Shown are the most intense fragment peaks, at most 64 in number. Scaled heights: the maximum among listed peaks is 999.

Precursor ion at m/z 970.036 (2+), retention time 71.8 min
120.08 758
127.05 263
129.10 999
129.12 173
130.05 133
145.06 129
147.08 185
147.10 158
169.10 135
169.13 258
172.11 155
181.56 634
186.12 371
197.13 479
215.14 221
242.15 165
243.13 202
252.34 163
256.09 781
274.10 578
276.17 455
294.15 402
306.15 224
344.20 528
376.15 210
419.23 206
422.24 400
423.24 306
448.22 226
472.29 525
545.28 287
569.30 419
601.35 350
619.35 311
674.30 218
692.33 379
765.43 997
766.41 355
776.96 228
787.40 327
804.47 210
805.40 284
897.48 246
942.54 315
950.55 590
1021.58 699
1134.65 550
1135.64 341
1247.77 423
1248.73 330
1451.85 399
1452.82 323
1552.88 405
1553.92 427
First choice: GSEITGFLLAGKPVFKFQ
P(correct): 99%
PTMs: none
Elemental formula: C93H143N21O24
Intensity explained: 67%
Bond coverage: 13 of 17
Species: Homo sapiens
Measured neutral mass: 1938.057 Da
Residues the ladder does not order: G1-S2, G6-F7, G11-K12, P13-V14
Ions assigned: 120.08 is imm F, 127.05 is b2-H2O, 130.05 is y1-NH3, 145.06 is b2, 147.08 is y1, 169.13 is int PV-CO, 186.12 is int GK, 197.13 is int PV, 215.14 is int IT, 242.15 is int LAG, 243.13 is int EI, 256.09 is b3-H2O, 274.10 is b3, 276.17 is int FK, 294.15 is y2, 306.15 is int TGF, 344.20 is int PVF, 419.23 is int ITGF, 422.24 is y3, 423.24 is int FKF, 472.29 is int KPVF, 569.30 is y4, 692.33 is b7, 765.43 is y6, 776.96 is y14^2+, 787.40 is b8-H2O, 805.40 is b8, 950.55 is y8, 1021.58 is y9, 1134.65 is y10, 1247.77 is y11, 1451.85 is y13, 1552.88 is y14

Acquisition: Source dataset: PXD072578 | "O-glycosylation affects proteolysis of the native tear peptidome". The sample comes from Homo sapiens. Recorded for this sample: material: tear fluid; extract: endogenous peptides (10 kDa filtrate). The samples were not digested with a protease. The mass spectrometer used was Orbitrap Eclipse, with HCD as the fragmentation method.